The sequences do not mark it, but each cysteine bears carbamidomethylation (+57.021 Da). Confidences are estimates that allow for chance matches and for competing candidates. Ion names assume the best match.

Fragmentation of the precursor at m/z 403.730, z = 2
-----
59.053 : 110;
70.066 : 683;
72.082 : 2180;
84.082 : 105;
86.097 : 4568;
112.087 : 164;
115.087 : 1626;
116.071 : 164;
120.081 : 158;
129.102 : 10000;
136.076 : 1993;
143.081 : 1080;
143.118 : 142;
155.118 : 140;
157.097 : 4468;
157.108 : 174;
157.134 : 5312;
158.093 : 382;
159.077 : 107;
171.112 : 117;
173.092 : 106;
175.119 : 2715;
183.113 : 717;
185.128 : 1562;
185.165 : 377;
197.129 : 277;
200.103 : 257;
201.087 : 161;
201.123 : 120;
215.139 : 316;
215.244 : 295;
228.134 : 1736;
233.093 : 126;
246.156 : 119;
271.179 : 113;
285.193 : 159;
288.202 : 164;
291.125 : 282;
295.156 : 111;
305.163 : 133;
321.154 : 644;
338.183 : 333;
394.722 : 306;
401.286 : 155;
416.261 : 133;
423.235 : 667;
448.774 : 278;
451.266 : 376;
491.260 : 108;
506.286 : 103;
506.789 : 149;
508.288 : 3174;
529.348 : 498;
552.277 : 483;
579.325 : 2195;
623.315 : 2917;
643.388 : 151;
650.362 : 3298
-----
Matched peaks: 175.119 y1, 338.183 y2, 451.266 y3, 508.288 y4, 579.325 y5, 650.362 y6, 157.097 b2, 228.134 b3, 157.108 y1-H2O, 158.093 y1-NH3, 321.154 y2-NH3, 491.260 y4-NH3, 129.102 a2, 394.722 parent-H2O++, 115.087 internal AA-CO, 143.081 internal AA, 143.118 internal VA-CO, 171.112 internal VA, 200.103 internal AAG, 72.082 Imm-V, 86.097 Imm-L/I, 112.087 Imm-R-NH3, 136.076 Imm-Y
ID: GVAAGLYR
Match probability: 0.99
Modified residues: none; Intensity explained: 71%; Backbone bonds with an ion: 6 of 7; Protein: N-acetyltransferase domain-containing protein (FRAAL3741, Q0RJC8); Measured neutral mass: 805.445 Da; Order not fixed by the main ion series: G1-V2

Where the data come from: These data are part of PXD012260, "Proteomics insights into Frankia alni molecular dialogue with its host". Origin (species): Frankia alni ACN14a. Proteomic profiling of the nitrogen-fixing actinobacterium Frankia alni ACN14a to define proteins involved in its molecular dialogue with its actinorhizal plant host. Experimental condition: strain: ACN14a. Peptides were generated by digestion with trypsin. Mass spectrometer: Q Exactive.